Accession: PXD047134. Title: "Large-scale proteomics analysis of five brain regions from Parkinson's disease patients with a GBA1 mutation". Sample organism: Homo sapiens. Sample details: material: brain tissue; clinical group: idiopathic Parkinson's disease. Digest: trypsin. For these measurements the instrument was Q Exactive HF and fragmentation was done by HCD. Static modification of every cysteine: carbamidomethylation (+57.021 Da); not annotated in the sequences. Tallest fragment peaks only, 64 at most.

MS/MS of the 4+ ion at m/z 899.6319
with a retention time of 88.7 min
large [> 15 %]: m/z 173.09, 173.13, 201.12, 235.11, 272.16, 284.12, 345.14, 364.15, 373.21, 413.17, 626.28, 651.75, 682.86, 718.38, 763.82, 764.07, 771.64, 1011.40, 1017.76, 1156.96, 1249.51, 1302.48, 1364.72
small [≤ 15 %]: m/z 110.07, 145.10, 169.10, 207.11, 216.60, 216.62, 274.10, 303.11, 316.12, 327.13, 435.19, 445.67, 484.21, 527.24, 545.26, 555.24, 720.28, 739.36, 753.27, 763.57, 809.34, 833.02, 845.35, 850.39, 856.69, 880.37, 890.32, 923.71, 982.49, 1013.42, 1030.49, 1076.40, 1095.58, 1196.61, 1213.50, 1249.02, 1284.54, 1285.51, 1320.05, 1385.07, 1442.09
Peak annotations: {"753.27": "y5", "890.32": "y6 +H", "445.67": "y6 2+", "1076.40": "y8 +AD", "1302.48": "y10 +PE", "651.75": "y10 2+", "1011.40": "y16 2+", "720.28": "y17 3+ +H", "1156.96": "y19 2+ +PG", "771.64": "y19 3+", "1213.50": "y20 2+ +L", "809.34": "y20 3+", "1249.02": "y21 2+ +A", "833.02": "y21 3+", "1284.54": "y22 2+ +A", "856.69": "y22 3+", "1320.05": "y23 2+ +A", "880.37": "y23 3+", "1442.09": "y25 2+ +DE", "1017.76": "y27 3+ +PA", "201.12": "b2 +TV", "272.16": "b3 +A", "373.21": "b4 +T", "545.26": "b6 +GD", "527.24": "b6-H2O", "173.13": "a2", "145.10": "int(AT-CO)", "169.10": "int(PA)", "173.09": "int(AT)", "274.10": "int(TGD)", "284.12": "int(DPA)", "316.12": "int(ADE)", "327.13": "int(QDT-H2O)", "345.14": "int(QDT)", "413.17": "int(PADE)", "484.21": "int(PADEA)", "555.24": "int(PADEAA)", "110.07": "immonium H"}
Call: TVATGDPADEAAALPGHPQDTYDPEADHECCER - secure, 99%
PTMs: only the fixed ones; Matched intensity: 68%; Bond coverage: 16 of 32; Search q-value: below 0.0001; From protein: Potassium voltage-gated channel subfamily A member 2 (KCNA2, P16389); Position in protein: 2-34; Measured neutral mass: 3594.498 Da; Order taken from the database: T1-V2, G5-D6, P7-A8, D9-E10, P15-G16, P18-D23, P24-E25, A26-D27, E29-R33
Probably co-isolated: SFEAPATINSASLHPEK, charge 2, m/z 899.95; its peaks: b2 235.11, b3 364.15, b4 435.19, y9 982.49, y10 1095.58, y13 1364.72